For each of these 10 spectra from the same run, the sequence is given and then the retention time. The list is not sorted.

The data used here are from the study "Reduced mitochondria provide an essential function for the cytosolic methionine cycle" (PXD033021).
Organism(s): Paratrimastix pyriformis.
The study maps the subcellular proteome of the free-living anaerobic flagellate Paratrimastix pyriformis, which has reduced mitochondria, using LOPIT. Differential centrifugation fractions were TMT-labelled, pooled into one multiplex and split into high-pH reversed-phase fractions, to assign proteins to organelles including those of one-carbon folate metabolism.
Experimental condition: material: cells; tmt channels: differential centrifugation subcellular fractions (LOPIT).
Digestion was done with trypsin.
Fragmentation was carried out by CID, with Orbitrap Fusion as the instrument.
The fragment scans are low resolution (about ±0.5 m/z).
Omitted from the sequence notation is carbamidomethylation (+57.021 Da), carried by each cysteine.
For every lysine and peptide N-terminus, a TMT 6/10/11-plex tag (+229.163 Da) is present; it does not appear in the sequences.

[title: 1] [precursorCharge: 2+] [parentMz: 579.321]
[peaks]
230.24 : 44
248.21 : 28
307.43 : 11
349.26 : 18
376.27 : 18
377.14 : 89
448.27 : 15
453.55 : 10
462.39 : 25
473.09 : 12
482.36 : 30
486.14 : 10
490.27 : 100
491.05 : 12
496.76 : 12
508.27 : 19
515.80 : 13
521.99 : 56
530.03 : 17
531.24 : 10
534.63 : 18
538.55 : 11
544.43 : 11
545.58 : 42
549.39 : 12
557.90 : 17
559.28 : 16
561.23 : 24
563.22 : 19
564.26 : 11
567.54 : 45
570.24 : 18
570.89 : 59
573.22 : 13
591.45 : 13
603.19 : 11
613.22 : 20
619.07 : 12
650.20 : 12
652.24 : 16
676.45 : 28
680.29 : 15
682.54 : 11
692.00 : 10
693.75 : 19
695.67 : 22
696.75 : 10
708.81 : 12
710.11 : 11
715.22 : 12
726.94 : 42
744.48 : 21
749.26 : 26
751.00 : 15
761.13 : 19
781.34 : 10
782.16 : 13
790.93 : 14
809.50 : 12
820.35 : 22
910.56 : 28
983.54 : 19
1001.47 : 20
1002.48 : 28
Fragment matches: y4 = 508.27 | y6 = 710.11 | y7 = 781.34 | b1 = 377.14 | b2 = 448.27 | b4 = 650.20 | b5 = 749.26 | b6 = 820.35 | b7 = 983.54 | b3-H2O = 561.23 | a1 = 349.26 | precursor-H2O++ = 570.24
Match: FAMAVAYR
Assignment confidence: probable
Retention time: 90.5 min

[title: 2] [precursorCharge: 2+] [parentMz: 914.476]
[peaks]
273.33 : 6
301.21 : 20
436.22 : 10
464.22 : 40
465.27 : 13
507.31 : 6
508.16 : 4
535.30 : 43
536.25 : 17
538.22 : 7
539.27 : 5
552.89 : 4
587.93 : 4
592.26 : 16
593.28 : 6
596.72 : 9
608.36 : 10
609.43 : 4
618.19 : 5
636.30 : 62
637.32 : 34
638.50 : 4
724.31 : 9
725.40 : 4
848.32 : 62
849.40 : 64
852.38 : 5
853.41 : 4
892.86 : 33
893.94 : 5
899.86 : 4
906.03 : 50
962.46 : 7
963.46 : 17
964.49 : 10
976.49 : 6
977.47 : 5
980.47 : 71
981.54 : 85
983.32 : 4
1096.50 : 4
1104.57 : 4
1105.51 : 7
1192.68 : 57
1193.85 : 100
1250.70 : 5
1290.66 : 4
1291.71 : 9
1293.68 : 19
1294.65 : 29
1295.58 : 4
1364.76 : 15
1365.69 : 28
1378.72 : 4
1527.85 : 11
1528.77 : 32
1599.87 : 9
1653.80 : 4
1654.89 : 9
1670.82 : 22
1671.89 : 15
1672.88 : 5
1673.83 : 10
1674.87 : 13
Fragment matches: y4 = 538.22 | y6 = 724.31 | y7 = 852.38 | y8 = 980.47 | y10 = 1192.68 | y10++ = 596.72 | y11 = 1293.68 | y12 = 1364.76 | y13 = 1527.85 | b1 = 301.21 | b2 = 464.22 | b3 = 535.30 | b4 = 636.30 | b6 = 848.32 | b7 = 976.49 | b8 = 1104.57 | b10 = 1290.66 | b13 = 1653.80 | y8-H2O = 962.46 | y8-NH3 = 963.46 | y10-H2O++ = 587.93 | b4-H2O = 618.19 | a1 = 273.33 | a2 = 436.22 | a3 = 507.31 | a4 = 608.36 | b2 13C = 465.27 | b3 13C = 536.25 | y6 13C = 725.40 | y8-NH3 13C = 964.49 | b7 13C = 977.47
Match: AYATPDQQSVSIYR
Assignment confidence: confident
Retention time: 79.9 min

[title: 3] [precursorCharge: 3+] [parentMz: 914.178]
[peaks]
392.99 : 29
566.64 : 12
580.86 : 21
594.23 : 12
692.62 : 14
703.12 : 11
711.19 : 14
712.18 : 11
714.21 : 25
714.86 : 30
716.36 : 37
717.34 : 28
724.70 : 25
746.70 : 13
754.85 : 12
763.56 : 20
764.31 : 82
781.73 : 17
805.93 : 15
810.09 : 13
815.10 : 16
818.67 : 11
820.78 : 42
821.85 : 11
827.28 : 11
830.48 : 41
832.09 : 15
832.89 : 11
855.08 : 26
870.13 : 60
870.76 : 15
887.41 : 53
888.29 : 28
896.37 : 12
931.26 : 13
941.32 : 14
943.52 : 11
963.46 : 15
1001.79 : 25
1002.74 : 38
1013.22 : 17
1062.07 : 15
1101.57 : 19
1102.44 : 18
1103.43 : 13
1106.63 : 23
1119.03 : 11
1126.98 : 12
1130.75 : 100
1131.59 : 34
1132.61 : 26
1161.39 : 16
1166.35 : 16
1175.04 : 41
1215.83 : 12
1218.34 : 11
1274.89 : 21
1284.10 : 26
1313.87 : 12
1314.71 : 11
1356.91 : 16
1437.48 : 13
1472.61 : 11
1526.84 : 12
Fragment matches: y3 = 392.99 | y6 = 716.36 | y7 = 830.48 | y8 = 887.41 | y9 = 1002.74 | y10 = 1101.57 | y12 = 1313.87 | y15++ = 805.93 | b8 = 1130.75 | b11++ = 714.86 | b12 = 1526.84 | b12++ = 764.31 | b13++ = 820.78 | b14++ = 870.13 | b17++ = 1013.22 | b18++ = 1062.07 | b20++ = 1175.04 | b22++ = 1284.10 | b12-H2O++ = 754.85 | b22-H2O++ = 1274.89 | y8 13C = 888.29 | b8 13C = 1131.59 | y12 13C = 1314.71
Match: DLPISVFEPEAVIVDGNPLLAFR
Assignment confidence: confident
Retention time: 188.0 min

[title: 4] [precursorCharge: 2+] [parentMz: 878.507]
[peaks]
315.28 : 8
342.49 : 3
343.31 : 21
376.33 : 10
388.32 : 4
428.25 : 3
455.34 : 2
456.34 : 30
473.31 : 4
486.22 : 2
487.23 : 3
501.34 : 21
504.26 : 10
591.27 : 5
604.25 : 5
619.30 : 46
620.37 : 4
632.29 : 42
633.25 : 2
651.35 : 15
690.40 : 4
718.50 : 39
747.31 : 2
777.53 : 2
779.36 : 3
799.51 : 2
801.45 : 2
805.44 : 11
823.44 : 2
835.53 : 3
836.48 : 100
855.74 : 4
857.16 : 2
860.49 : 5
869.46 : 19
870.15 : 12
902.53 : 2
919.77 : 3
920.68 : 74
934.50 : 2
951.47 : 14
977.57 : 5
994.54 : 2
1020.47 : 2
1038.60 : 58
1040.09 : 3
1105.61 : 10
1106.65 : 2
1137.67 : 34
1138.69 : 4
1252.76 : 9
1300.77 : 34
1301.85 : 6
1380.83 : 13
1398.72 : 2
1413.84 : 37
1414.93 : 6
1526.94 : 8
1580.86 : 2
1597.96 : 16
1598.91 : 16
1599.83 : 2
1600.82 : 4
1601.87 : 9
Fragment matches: y1 = 376.33 | y2 = 504.26 | y3 = 651.35 | y4 = 779.36 | y5 = 836.48 | y6 = 951.47 | y7 = 1038.60 | y8 = 1137.67 | y9 = 1300.77 | y10 = 1413.84 | b1 = 343.31 | b2 = 456.34 | b3 = 619.30 | b4 = 718.50 | b5 = 805.44 | b6 = 920.68 | b7 = 977.57 | b8 = 1105.61 | b9 = 1252.76 | b10 = 1380.83 | y6-NH3 = 934.50 | y7-H2O = 1020.47 | b6-H2O = 902.53 | a1 = 315.28 | a2 = 428.25 | a4 = 690.40 | a5 = 777.53 | precursor-H2O++ = 869.46 | b3 13C = 620.37 | b8 13C = 1106.65 | y8 13C = 1138.69 | y9 13C = 1301.85 | y10 13C = 1414.93
Match: ILYVSDGQFQK
Assignment confidence: confident
Retention time: 109.0 min

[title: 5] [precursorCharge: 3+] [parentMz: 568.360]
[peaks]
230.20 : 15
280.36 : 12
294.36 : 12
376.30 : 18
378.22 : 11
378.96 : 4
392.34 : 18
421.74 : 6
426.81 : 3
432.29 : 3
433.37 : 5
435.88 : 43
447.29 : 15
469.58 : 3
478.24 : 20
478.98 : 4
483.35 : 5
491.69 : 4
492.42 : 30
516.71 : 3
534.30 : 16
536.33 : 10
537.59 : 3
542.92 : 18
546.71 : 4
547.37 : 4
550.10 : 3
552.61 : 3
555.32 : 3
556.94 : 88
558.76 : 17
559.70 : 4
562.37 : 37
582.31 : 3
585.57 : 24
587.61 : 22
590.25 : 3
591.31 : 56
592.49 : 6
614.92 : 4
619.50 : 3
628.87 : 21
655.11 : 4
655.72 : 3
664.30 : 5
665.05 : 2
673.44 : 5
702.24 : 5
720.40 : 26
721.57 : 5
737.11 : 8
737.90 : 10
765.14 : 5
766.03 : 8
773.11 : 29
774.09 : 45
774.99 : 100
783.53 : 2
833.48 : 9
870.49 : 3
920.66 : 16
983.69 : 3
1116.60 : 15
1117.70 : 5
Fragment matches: y1 = 376.30 | y2 = 447.29 | y3 = 534.30 | y4 = 591.31 | y5 = 720.40 | y6 = 833.48 | y7 = 920.66 | y9 = 1116.60 | y9++ = 558.76 | b1++ = 294.36 | b3 = 783.53 | b3++ = 392.34 | b4 = 870.49 | b4++ = 435.88 | b5 = 983.69 | b5++ = 492.42 | b6++ = 556.94 | b7++ = 585.57 | b8++ = 628.87 | b9++ = 664.30 | b5-H2O++ = 483.35 | precursor-H2O+++ = 562.37 | y4 13C = 592.49 | y5 13C = 721.57 | y9 13C = 1117.70
Match: KPVSLEGSAK
Assignment confidence: confident
Retention time: 63.1 min

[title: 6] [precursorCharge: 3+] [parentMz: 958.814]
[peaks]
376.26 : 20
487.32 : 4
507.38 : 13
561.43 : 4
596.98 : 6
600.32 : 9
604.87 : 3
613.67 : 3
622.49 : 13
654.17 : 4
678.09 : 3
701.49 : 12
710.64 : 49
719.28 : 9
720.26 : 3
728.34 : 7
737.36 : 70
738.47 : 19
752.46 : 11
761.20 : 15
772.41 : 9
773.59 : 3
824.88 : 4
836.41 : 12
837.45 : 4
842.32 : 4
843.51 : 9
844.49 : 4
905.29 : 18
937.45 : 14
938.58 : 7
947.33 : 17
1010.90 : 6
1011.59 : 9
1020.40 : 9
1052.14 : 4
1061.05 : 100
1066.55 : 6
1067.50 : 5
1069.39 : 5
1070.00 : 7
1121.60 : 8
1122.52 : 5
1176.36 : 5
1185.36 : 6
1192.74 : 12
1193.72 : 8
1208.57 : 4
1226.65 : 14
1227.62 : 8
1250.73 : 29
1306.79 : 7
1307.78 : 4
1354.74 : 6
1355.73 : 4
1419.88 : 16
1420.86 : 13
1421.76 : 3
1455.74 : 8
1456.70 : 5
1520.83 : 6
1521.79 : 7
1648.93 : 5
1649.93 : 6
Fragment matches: y1 = 376.26 | y2 = 507.38 | y3 = 622.49 | y4 = 737.36 | y5 = 836.41 | y6 = 937.45 | y7 = 1066.55 | y8 = 1226.65 | y9 = 1354.74 | y10 = 1455.74 | y10++ = 728.34 | y16++ = 1052.14 | b3 = 487.32 | b4 = 600.32 | b5 = 701.49 | b6 = 772.41 | b7 = 843.51 | b9 = 1121.60 | b10 = 1192.74 | b11 = 1306.79 | b12 = 1419.88 | b12++ = 710.64 | b13 = 1520.83 | b13++ = 761.20 | b14 = 1648.93 | b14++ = 824.88 | b15++ = 905.29 | b17++ = 1020.40 | y4-H2O = 719.28 | y8-H2O = 1208.57 | y4 13C = 738.47 | b6 13C = 773.59 | y5 13C = 837.45 | b7 13C = 844.49 | y6 13C = 938.58 | y7 13C = 1067.50 | b9 13C = 1122.52 | b10 13C = 1193.72 | y8 13C = 1227.62 | b11 13C = 1307.78 | y9 13C = 1355.73 | b12 13C = 1420.86 | y10 13C = 1456.70 | b13 13C = 1521.79 | b14 13C = 1649.93
Match: SGLLTAADYANLTQCETVDDMK
Assignment confidence: confident
Retention time: 129.2 min

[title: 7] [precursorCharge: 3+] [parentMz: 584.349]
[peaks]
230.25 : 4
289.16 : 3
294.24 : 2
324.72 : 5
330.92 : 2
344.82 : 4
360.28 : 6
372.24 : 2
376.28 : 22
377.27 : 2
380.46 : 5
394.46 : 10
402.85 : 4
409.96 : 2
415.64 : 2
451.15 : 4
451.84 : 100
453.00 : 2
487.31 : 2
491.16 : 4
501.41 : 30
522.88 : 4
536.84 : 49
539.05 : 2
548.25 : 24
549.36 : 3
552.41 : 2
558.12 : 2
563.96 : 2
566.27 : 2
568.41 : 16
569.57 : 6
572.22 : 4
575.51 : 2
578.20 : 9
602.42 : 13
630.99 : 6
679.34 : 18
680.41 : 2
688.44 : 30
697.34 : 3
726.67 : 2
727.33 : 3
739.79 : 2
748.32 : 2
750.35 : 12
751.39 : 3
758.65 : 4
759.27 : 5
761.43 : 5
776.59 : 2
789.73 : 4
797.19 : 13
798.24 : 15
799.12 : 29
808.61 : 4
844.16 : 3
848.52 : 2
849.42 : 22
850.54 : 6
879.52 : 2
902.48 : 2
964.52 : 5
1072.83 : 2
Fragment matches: y1 = 376.28 | y3 = 548.25 | y4 = 679.34 | y5 = 750.35 | y6 = 849.42 | y7 = 964.52 | b2++ = 344.82 | b3++ = 394.46 | b4 = 902.48 | b4++ = 451.84 | b5++ = 501.41 | b6++ = 536.84 | b7++ = 602.42 | b8++ = 630.99 | b2 or b9++ = 688.44 | y1 13C = 377.27 | y3 13C = 549.36 | y4 13C = 680.41 | y5 13C = 751.39 | y6 13C = 850.54
Match: KTVDVAMGDK
Assignment confidence: confident
Retention time: 70.2 min

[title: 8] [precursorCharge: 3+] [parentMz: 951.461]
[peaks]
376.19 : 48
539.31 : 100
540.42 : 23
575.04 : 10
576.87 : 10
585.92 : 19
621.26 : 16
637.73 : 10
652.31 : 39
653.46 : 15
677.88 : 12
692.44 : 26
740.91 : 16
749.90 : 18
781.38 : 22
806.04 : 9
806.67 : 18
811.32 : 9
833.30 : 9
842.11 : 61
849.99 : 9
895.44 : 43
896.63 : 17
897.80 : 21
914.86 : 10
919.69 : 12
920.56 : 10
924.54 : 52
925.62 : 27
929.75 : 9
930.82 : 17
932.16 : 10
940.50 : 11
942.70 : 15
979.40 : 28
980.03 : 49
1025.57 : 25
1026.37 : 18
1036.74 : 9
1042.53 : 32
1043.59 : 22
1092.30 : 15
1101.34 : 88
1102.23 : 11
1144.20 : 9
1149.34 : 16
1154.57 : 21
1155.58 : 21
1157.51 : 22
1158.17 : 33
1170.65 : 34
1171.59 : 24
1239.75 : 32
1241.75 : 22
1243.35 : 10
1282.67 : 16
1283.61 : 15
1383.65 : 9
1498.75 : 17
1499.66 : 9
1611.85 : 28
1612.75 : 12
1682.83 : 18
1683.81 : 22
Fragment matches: y1 = 376.19 | y2 = 539.31 | y3 = 652.31 | y4 = 781.38 | y5 = 895.44 | y6 = 1042.53 | y7 = 1170.65 | y7++ = 585.92 | y8 = 1241.75 | y9++ = 677.88 | y12++ = 849.99 | y13++ = 914.86 | b4 = 811.32 | b5 = 924.54 | b7 = 1154.57 | b8 = 1282.67 | b9 = 1383.65 | b9++ = 692.44 | b10 = 1498.75 | b10++ = 749.90 | b11 = 1611.85 | b11++ = 806.67 | b12 = 1682.83 | b12++ = 842.11 | b14++ = 979.40 | b15++ = 1036.74 | b16++ = 1101.34 | b17++ = 1157.51 | b10-H2O++ = 740.91 | b6 or y6-NH3 = 1025.57 | y2 13C = 540.42 | y3 13C = 653.46 | y5 13C = 896.63 | b5 13C = 925.62 | y6 13C = 1043.59 | y7 13C = 1171.59 | b8 13C = 1283.61 | b10 13C = 1499.66 | b11 13C = 1612.75 | b12 13C = 1683.81
Match: CNCFLTEQTDLAQM(ox)NEIYK
Assignment confidence: confident
Retention time: 112.7 min

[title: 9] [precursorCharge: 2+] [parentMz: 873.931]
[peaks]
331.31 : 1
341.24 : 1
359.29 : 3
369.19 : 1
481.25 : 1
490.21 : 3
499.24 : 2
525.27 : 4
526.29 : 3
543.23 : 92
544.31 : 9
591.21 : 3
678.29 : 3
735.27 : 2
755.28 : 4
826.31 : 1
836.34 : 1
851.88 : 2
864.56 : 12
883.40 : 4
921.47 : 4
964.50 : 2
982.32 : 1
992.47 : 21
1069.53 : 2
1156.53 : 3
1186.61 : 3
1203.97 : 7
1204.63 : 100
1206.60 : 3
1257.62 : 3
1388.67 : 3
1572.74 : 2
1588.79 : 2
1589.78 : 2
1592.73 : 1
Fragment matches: y5 = 543.23 | y7 = 755.28 | y9 = 883.40 | y11 = 1069.53 | y12 = 1156.53 | y13 = 1257.62 | y14 = 1388.67 | b1 = 359.29 | b2 = 490.21 | b3 = 591.21 | b4 = 678.29 | b5 = 735.27 | b6 = 864.56 | b7 = 921.47 | b8 = 992.47 | b10 = 1204.63 | b14 = 1572.74 | y5-H2O = 525.27 | b10-H2O = 1186.61 | y5 13C = 544.31
Match: EMTSGEGAPDPTAVR
Assignment confidence: confident
Retention time: 67.5 min

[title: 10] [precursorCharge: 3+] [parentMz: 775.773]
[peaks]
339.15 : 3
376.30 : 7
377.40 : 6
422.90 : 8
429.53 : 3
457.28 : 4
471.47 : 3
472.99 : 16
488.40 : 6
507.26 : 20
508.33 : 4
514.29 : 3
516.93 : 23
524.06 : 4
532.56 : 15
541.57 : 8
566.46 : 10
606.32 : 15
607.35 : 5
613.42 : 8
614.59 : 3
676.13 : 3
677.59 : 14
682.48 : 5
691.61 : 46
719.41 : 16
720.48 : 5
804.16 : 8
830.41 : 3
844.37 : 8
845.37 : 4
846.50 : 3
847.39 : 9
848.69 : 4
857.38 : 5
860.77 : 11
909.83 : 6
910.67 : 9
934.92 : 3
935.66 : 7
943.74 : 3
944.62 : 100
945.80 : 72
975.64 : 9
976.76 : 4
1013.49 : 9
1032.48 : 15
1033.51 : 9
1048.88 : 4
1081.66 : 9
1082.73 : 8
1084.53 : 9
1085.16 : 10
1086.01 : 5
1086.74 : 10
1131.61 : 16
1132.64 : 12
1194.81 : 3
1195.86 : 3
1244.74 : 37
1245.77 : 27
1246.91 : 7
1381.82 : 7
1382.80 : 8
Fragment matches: y1 = 376.30 | y2 = 507.26 | y3 = 606.32 | y4 = 719.41 | y5 = 847.39 | y6 = 944.62 | y6++ = 472.99 | y7 = 1081.66 | y7++ = 541.57 | y8 = 1194.81 | y17++ = 1013.49 | b3 = 457.28 | b4 = 514.29 | b5 = 613.42 | b7 = 844.37 | b7++ = 422.90 | b9 = 1032.48 | b9++ = 516.93 | b10 = 1131.61 | b10++ = 566.46 | b11 = 1244.74 | b12 = 1381.82 | b12++ = 691.61 | b14++ = 804.16 | b15++ = 860.77 | b12-H2O++ = 682.48 | b8 or b17++ = 975.64 | y2 13C = 508.33 | y3 13C = 607.35 | b5 13C = 614.59 | y4 13C = 720.48 | b7 13C = 845.37 | y6 13C = 945.80 | b9 13C = 1033.51 | b10 13C = 1132.64 | b11 13C = 1245.77
Match: AGVGVCAMGVLHPQLVMK
Assignment confidence: confident
Retention time: 112.7 min